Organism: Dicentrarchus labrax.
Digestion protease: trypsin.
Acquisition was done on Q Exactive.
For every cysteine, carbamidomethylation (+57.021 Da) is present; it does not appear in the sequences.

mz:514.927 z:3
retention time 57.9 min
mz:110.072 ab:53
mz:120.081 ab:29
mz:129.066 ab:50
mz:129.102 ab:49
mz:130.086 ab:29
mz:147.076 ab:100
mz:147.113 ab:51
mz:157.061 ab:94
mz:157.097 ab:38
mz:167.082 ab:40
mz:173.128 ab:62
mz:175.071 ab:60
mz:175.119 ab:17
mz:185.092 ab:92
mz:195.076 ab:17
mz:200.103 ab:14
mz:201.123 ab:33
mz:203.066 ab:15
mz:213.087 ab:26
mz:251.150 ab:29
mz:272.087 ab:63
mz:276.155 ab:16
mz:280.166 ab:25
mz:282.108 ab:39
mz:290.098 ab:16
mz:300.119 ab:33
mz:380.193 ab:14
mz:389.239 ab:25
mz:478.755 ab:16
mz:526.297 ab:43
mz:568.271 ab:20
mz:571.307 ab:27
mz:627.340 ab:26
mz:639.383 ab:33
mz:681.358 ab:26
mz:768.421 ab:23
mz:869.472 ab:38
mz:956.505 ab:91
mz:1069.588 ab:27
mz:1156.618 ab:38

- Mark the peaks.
    147.113 y1
  276.155 y2
  389.239 y3
  526.297 y4
  639.383 y5
  768.421 y6
  869.472 y7
  956.505 y8
  478.755 y8(2+)
  1069.588 y9
  1156.618 y10
  627.340 y11(2+)
  175.071 b2
  290.098 b3
  129.102 y1-H2O
  130.086 y1-NH3
  157.061 b2-H2O
  272.087 b3-H2O
  147.076 a2
  157.097 internal PS-CO
  167.082 internal PS-H2O
  173.128 internal SL-CO
  185.092 internal PS
  201.123 internal SL
  203.066 internal SD
  213.087 internal DP
  251.150 internal LH
  282.108 internal SDP-H2O
  300.119 internal SDP
  380.193 internal ELH
  110.072 imm(H)

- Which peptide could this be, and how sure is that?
  SSDPSLSTELHLEK
Match probability: 99%

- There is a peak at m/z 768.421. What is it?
  Ion: y6. m/z: 768.421. Corresponds to the last 6 residues (ELHLEK), charge 1+.

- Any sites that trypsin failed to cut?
  No.

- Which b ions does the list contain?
  b2 and b3.

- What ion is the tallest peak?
  m/z 147.076: a2, the first 2 residues (SS), charge 1+, minus CO.